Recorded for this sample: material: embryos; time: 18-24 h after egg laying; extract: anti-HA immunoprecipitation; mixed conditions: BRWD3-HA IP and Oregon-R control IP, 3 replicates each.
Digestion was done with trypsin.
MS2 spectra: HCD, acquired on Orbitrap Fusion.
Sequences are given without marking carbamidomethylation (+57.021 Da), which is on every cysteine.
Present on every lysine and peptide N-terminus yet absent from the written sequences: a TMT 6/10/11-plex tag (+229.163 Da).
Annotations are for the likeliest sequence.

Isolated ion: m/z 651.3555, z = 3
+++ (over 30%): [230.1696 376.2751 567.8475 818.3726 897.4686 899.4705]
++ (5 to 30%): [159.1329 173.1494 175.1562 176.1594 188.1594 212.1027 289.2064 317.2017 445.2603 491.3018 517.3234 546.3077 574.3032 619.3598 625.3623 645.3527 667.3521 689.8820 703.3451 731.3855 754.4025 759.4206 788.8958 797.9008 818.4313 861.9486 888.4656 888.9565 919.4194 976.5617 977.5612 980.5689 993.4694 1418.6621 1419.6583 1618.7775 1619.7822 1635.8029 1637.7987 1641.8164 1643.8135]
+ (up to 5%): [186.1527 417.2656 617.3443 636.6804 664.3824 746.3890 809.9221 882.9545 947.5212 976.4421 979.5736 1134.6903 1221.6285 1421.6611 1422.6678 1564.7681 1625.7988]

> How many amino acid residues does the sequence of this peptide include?
Residue count: 11.

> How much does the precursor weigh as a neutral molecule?
1951.045 Da = 3 × (m/z − 1.00728).

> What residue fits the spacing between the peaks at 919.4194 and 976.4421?
Between the peaks lies a gap of 57.0227, matching glycine (G), for which the residue mass is 57.0215.

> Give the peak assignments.
230.1696 = cleaved tag; 289.2064 = a1; 317.2017 = b1; 376.2751 = y1; 417.2656 = a2; 445.2603 = b2; 491.3018 = y2; 517.3234 = y5++; 546.3077 = a3; 567.8475 = y6++; 574.3032 = b3; 619.3598 = y3; 625.3623 = y7++; 645.3527 = p-H2O+++; 667.3521 = b8++; 689.8820 = y8++; 703.3451 = b4; 731.3855 = b9++; 754.4025 = y9++; 788.8958 = b10++; 809.9221 = y10-NH3++; 818.3726 = b5; 818.4313 = y10++; 919.4194 = b6; 976.4421 = b7; 1134.6903 = y6

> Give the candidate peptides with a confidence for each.
1. SQEEDTGKQDK - firm

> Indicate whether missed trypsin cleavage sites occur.
1, C-terminal to K8.